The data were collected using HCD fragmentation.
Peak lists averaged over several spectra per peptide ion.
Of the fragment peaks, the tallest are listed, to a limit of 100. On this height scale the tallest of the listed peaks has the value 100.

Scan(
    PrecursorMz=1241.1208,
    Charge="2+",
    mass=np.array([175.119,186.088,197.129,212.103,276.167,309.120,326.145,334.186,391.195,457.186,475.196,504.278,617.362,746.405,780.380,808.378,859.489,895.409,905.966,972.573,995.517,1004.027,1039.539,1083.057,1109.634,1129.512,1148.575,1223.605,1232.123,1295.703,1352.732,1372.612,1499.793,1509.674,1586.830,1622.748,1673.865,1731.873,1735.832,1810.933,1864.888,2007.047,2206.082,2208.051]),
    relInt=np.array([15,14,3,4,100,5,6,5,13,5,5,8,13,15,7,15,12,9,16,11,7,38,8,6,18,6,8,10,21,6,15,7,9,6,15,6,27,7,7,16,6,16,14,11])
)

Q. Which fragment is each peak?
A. 175.119 y1 | 276.167 y2 | 391.195 y3 | 504.278 y4 | 617.362 y5 | 746.405 y6 | 859.489 y7 | 972.573 y8 | 1109.634 y9 | 1295.703 y10 | 1352.732 y11 | 1499.793 y12 | 1586.830 y13 | 1673.865 y14 | 1810.933 y15 | 905.966 y15++ | 2007.047 y17 | 1004.027 y17++ | 1039.539 y18++ | 1083.057 y19++ | 1148.575 y20++ | 186.088 b2 | 475.196 b5 | 808.378 b8 | 895.409 b9 | 1129.512 b11 | 1372.612 b13 | 1509.674 b14 | 1622.748 b15 | 1735.832 b16 | 1864.888 b17 | 2206.082 b20 | 995.517 y17-NH3++ | 457.186 b5-H2O | 780.380 a8 | 1232.123 p-H2O++ | 197.129 int PV | 334.186 int PVH

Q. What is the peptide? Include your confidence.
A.
1. GQMSAPVHSSFGWHLIELLDTR: 0.99